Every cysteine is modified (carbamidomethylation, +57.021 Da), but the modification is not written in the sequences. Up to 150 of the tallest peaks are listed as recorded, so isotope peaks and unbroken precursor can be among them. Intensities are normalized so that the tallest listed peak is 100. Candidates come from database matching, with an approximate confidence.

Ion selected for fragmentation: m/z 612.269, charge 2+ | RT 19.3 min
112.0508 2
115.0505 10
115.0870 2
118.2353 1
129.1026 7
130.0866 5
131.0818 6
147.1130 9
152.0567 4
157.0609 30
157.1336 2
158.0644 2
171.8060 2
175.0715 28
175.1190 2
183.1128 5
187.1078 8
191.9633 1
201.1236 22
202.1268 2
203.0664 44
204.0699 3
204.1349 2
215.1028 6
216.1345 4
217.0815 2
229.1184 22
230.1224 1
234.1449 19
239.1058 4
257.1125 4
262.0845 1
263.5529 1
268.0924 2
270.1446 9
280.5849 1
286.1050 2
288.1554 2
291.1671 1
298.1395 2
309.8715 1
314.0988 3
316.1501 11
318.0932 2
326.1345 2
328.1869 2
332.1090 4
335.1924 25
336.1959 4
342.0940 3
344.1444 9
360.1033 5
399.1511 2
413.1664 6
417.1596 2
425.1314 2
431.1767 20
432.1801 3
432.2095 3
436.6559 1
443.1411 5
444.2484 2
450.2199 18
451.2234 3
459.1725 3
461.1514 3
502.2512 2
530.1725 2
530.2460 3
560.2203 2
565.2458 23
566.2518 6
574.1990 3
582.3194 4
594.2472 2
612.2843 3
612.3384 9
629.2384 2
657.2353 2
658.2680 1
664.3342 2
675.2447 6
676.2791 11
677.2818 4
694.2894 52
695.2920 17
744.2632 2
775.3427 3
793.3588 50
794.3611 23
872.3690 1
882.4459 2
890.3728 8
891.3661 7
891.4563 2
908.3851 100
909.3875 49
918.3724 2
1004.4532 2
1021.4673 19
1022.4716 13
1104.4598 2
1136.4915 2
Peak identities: 147.11 [y1]; 234.14 [y2]; 335.19 [y3]; 450.22 [y4]; 565.25 [y5]; 694.29 [y6]; 793.36 [y7]; 908.39 [y8]; 1021.47 [y9]; 1136.49 [y10]; 203.07 [b2]; 316.15 [b3]; 431.18 [b4]; 530.25 [b5]; 129.10 [y1-H2O]; 130.09 [y1-NH3]; 216.13 [y2-H2O]; 432.21 [y4-H2O]; 676.28 [y6-H2O]; 775.34 [y7-H2O]; 890.37 [y8-H2O]; 298.14 [b3-H2O]; 413.17 [b4-H2O]; 175.07 [a2]; 288.16 [a3]; 502.25 [a5]; 187.11 [internal DV-CO]; 201.12 [internal DI-CO]; 215.10 [internal DV]; 217.08 [internal DT]; 229.12 [internal DI]; 314.10 [internal DDT-H2O]; 328.19 [internal IDV]; 332.11 [internal DDT]; 342.09 [internal EDD-H2O]; 344.14 [internal DID]; 360.10 [internal EDD]; 459.17 [internal DVED]; 461.15 [internal EDDT]; 202.13 [internal DI-CO iso1]; 204.07 [b2 iso1]; 230.12 [internal DI iso1]; 336.20 [y3 iso1]; 432.18 [b4 iso1]; 451.22 [y4 iso1]; 566.25 [y5 iso1]; 677.28 [y6-H2O iso1]; 695.29 [y6 iso1]; 794.36 [y7 iso1]; 909.39 [y8 iso1]; 1022.47 [y9 iso1]
Peptide matches:
1. SDIDVEDDTSK (99%)
Monoisotopic mass: 1222.5201 Da | Explained intensity: 80% | Cleavages seen: 10 of 10 | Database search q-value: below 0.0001 | Residues the ladder does not order: none

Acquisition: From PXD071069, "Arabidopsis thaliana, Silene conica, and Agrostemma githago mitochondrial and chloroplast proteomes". Conditions of this sample: organism: Arabidopsis thaliana; strain: Col-0; material: purified chloroplasts from rosette leaves; time: about 9 weeks after sowing; medium: potting mix, short day (10 h light); extract: PreOmics iST lysis, S-trap tryptic digest. Peptides were generated by digestion with trypsin. Spectra from Q Exactive HF, fragmentation method HCD.